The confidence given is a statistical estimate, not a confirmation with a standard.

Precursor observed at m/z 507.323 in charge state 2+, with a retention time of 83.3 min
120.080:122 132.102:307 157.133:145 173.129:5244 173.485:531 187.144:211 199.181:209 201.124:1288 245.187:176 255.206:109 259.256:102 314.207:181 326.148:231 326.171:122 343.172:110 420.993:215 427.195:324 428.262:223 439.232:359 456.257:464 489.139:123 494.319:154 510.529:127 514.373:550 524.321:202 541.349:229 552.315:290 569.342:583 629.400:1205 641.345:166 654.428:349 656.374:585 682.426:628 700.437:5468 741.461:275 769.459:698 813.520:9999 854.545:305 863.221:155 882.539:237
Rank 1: SILADRILL
Reliability: almost certain
Close rivals: none found
Modified residues: none; Calculated mass: 1012.6281 Da; Backbone bonds with an ion: 7 of 8; Precursor neutral mass: 1012.631 Da
Ions assigned: y7 = 813.520, y6 = 700.437, a2 = 173.129, b2 = 201.124, y5 = 629.400, b7 = 769.459, y6-18 = 682.426, b6 = 656.374, y4 = 514.373, int. LADR = 456.257, y1 = 132.102, a8 = 854.545, a7 = 741.461, b8 = 882.539, b3 = 314.207, y2 = 245.187, int. ADR = 343.172

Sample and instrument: The analysed material came from Homo sapiens. The sample: run type: fraction series; strain: SK-N-MC expressing HLA-A*02:01; material: cells; health: Ewing sarcoma; treatment: untreated; extract: HLA class I peptides (bb7.2 immunoprecipitation); fraction: 1. These are peptides measured without any protease digest. Spectra from Orbitrap Fusion.